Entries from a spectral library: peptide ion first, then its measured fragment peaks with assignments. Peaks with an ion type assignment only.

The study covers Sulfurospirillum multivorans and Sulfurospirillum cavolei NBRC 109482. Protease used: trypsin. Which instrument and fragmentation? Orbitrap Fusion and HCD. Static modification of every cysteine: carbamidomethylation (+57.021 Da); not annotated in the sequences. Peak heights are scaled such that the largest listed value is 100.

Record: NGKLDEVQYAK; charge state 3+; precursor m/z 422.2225
129.102 100% <y1-H2O>,
130.086 12% <y1-NH3>,
136.076 8% <immonium Y>,
147.113 25% <y1>,
201.124 3% <y2-NH3>,
218.150 13% <y2>,
283.140 4% <b3-NH3>,
344.146 8% <DEV internal>,
357.214 4% <KLD internal>,
358.161 3% <LDE internal>,
381.214 11% <y3>,
491.262 6% <y4-H2O>,
492.246 16% <y4-NH3>,
509.273 10% <y4>,
608.342 3% <y5>,
657.322 5% <b6>,
834.405 8% <y7-H2O>
Match confidence: confident, 99%